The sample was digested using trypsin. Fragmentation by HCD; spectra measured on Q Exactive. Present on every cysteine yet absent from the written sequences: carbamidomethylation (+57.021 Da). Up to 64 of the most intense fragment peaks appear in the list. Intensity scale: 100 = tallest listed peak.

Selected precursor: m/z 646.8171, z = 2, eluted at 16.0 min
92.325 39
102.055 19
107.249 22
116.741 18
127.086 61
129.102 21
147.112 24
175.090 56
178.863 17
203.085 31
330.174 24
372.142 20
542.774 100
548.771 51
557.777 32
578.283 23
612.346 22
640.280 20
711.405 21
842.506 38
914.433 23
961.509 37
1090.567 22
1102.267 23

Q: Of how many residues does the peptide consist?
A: The peptide is 11 residues long.

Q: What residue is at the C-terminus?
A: Lysine, K.

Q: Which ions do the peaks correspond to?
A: E immonium (102.055), y1-H2O (129.102), y1 (147.112), a2 (175.090), b2 (203.085), y5 (612.346), y8 (961.509)

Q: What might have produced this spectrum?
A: AMESYVSHLQK
Probability correct: 99%

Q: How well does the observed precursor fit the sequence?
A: Error in ppm: -2.6 (calculated m/z 646.8188).